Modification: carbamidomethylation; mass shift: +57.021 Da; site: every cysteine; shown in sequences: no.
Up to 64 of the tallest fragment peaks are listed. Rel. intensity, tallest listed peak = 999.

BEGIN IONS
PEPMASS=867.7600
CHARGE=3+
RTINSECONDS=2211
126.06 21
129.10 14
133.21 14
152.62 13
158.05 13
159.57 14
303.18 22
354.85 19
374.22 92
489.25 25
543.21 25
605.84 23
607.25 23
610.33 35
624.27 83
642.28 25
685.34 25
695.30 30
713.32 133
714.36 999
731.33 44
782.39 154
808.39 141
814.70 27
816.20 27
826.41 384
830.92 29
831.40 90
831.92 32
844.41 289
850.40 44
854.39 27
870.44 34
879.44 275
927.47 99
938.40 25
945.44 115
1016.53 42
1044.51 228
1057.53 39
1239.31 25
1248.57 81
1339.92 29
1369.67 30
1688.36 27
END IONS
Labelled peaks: 303.18 [y3]; 374.22 [y4]; 489.25 [y5]; 714.36 [y7]; 870.44 [y9]; 927.47 [y10]; 1369.67 [y14]; 685.34 [y14++]; 782.39 [y16++]; 830.92 [y17++]; 879.44 [y18++]; 731.33 [b8]; 844.41 [b9]; 543.21 [b6-H2O]; 642.28 [b7-H2O]; 713.32 [b8-H2O]; 826.41 [b9-H2O]
Assignment: EGGSETVALPPPPPSEEGGVPQDAAGR [probable]
Modified residues: none | Calculated mass: 2600.2354 Da | Precursor mass error: +8.7 ppm | Protein: Testis-specific Y-encoded-like protein 1 (TSPYL1, Q9H0U9) | Order taken from the database: E1-A8, P14-E17, G19-V20, P21-Q22, A25-R27

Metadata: The origin of the sample is Homo sapiens. Frag. method: HCD.